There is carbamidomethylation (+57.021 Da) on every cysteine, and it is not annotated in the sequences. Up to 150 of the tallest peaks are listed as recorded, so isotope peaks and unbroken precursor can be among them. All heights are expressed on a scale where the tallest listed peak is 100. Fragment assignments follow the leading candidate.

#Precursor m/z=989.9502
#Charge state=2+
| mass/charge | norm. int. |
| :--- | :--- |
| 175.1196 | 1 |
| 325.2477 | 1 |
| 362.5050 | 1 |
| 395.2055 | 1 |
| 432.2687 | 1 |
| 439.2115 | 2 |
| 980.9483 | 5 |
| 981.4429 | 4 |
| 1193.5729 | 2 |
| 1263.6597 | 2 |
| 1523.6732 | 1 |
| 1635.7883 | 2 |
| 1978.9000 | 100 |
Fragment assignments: 175.1196 (y1 +R), 432.2687 (y3 +RT), 1193.5729 (y10), 439.2115 (b4), 1523.6732 (y13-NH3), 980.9483 (precursor-H2O²⁺), 1978.9000 (precursor), 981.4429 (precursor-H2O²⁺ M+1)
First choice: MAVHSMEMMIGEAERTR (confidence 90%)
Chemical formula: C79H135N25O26S4; Monoisotopic mass: 1977.8893 Da; Error: -1.7 ppm; Bond coverage: 4 of 16; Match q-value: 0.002; Species: Nitrososphaera viennensis; Order not shown by the fragments: M1-H4, S5-E7, M8-E14, R15-T16

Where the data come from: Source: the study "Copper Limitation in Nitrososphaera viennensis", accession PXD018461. In terms of species, the sample is from Nitrososphaera viennensis EN76. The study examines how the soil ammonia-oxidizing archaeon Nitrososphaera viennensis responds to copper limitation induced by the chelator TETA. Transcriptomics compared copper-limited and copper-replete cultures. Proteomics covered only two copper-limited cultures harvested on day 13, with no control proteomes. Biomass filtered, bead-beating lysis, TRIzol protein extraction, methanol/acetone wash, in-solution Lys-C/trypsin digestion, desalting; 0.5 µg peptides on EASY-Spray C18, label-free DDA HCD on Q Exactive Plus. Sample conditions: strain: EN76; material: cells; treatment: copper limitation (TETA chelator); time: 13 days; extract: TRIzol protein extract. Digestion enzyme: trypsin. Instrument for these spectra: Q Exactive Plus. Fragment m/z values are singly charged equivalents where a charge could be assigned, and as recorded otherwise.